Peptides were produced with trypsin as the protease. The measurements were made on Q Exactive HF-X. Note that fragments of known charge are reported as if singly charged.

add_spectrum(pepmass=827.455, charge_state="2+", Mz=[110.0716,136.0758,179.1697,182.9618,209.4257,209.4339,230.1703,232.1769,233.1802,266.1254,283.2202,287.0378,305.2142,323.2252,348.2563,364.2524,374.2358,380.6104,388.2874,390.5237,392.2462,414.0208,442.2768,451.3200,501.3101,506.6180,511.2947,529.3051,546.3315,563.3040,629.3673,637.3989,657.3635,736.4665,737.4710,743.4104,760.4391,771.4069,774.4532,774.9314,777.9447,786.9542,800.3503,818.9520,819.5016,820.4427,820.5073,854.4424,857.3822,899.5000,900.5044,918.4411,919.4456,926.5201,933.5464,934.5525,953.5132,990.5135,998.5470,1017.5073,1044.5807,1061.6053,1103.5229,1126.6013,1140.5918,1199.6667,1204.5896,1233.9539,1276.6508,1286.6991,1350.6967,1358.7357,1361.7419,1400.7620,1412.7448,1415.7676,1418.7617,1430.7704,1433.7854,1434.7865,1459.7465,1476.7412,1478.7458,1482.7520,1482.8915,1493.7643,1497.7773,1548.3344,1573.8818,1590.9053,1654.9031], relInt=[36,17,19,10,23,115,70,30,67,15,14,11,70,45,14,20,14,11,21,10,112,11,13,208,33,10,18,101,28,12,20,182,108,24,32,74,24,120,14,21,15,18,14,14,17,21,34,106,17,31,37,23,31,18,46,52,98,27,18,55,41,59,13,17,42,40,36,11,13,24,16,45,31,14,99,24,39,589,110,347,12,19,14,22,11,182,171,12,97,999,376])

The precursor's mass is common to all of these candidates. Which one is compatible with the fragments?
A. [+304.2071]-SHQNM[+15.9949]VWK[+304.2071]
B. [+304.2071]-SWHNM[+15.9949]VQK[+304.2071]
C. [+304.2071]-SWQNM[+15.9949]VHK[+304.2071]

Selected: A, [+304.2071]-SHQNM[+15.9949]VWK[+304.2071].

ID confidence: 0.99
Assignments:
110.0716 → H immonium
305.2142 → tag ion
364.2524 → a1
392.2462 → b1
451.3200 → y1
501.3101 → a2
511.2947 → b2-H2O
529.3051 → b2
563.3040 → y6^2
629.3673 → a3
637.3989 → y2
657.3635 → b3
736.4665 → y3
743.4104 → a4
771.4069 → b4
819.5016 → y4-CH4SO
854.4424 → b5-CH4SO
918.4411 → b5
933.5464 → y5-CH4SO
934.5525 → y5-CH4SO isotope
953.5132 → b6-CH4SO
1017.5073 → b6
1061.6053 → y6-CH4SO